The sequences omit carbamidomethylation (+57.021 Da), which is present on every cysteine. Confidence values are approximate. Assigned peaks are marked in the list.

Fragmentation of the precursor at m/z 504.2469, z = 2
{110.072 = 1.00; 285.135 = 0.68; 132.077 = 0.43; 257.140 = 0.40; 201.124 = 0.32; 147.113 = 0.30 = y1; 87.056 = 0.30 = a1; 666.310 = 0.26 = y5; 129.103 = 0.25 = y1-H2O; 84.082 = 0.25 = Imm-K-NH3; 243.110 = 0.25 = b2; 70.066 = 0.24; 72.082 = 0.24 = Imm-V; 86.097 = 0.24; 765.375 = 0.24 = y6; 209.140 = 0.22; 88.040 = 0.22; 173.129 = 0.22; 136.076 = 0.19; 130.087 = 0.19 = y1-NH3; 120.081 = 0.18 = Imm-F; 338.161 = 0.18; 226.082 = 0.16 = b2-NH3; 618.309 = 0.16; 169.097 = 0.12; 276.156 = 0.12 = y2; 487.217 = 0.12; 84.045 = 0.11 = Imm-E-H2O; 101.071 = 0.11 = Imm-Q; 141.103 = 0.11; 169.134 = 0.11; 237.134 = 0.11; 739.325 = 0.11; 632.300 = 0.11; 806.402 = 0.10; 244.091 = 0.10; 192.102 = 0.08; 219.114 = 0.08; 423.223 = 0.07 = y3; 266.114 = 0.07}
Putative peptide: NQVNEFEK
Assignment confidence: confident
Other contenders: none close
Molecular formula: C43H66N12O16
Intensity explained: 35%
Order taken from the database: N1-Q2, N4-E5

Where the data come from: Proteins were proteolysed with trypsin. Fragmentation: HCD.